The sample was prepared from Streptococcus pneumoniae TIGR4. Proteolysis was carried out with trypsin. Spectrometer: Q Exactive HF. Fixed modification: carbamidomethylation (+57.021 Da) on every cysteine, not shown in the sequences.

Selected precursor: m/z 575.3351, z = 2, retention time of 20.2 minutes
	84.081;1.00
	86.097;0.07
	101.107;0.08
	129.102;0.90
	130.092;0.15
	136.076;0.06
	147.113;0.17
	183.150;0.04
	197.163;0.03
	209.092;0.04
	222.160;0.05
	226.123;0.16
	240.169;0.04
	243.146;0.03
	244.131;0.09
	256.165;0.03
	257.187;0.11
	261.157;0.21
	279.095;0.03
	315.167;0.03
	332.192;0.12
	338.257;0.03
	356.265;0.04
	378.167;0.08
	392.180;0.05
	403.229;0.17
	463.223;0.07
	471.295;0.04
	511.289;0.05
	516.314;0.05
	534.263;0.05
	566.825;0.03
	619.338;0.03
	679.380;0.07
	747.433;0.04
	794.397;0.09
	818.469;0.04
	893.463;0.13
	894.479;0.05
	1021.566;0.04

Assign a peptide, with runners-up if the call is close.
KKVDYIAANK
Match probability: 99%

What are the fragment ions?
84.081 (imm. K-NH3) | 129.102 (y1-H2O) | 261.157 (y2) | 147.113 (y1) | 403.229 (y4) | 893.463 (y8) | 332.192 (y3) | 244.131 (y2-NH3) | 794.397 (y7) | 101.107 (a1) | 378.167 (int. VDY) | 86.097 (imm. L/I) | 679.380 (y6) | 136.076 (imm. Y) | 516.314 (y5) | 511.289 (y9(2+)) | 392.180 (int. DYI) | 747.433 (b6) | 471.295 (b4) | 1021.566 (y9) | 356.265 (b3) | 240.169 (b2-NH3) | 818.469 (b7) | 566.825 (parent-NH3(2+)) | 338.257 (b3-H2O) | 256.165 (int. IAA) | 315.167 (y3-NH3) | 243.146 (y2-H2O)

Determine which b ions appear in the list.
b3, b4, b6 and b7.

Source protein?
Small ribosomal subunit protein bS18 (rpsR, P66472), residues 13 to 22.